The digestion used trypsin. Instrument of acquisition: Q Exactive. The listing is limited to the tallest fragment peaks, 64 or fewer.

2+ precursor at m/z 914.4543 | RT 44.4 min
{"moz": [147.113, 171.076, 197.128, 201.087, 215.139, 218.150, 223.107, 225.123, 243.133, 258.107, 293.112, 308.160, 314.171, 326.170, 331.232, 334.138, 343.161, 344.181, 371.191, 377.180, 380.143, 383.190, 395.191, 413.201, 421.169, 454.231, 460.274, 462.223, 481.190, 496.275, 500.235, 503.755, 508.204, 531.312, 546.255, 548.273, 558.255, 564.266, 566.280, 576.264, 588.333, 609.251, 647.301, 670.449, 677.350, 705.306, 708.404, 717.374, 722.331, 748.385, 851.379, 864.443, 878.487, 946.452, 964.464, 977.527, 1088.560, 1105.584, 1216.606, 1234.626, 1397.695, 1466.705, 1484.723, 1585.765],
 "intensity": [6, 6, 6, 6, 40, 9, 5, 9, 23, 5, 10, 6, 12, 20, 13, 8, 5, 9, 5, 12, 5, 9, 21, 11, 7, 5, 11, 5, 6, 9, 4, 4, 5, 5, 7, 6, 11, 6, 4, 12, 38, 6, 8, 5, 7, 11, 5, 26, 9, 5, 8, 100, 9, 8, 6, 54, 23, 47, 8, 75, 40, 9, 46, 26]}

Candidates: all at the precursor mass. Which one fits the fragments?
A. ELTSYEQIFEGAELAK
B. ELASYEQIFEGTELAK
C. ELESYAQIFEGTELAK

Option A, ELTSYEQIFEGAELAK. Matching the b and y ions to the spectrum gives 18 for A, 8 for B and 6 for C.

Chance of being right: 0.99
Annotation:
147.11	y1
201.09	internal-AE
215.14	a2
218.15	y2
225.12	b2-H2O
243.13	b2
258.11	internal-EQ
293.11	internal-YE
314.17	internal-AEL
326.17	b3-H2O
331.23	y3
334.14	internal-FEG
344.18	b3
371.19	internal-EQI
380.14	internal-SYE
413.20	b4-H2O
421.17	internal-YEQ
460.27	y4
481.19	internal-TSYE
508.20	internal-SYEQ
531.31	y5
576.26	b5-H2O
588.33	y6
705.31	b6-H2O
717.37	y7
851.38	b7
864.44	y8
946.45	b8-H2O
964.46	b8
977.53	y9
1088.56	y10-NH3
1105.58	y10
1216.61	y11-H2O
1234.63	y11
1397.70	y12
1466.71	y13-H2O
1484.72	y13
1585.77	y14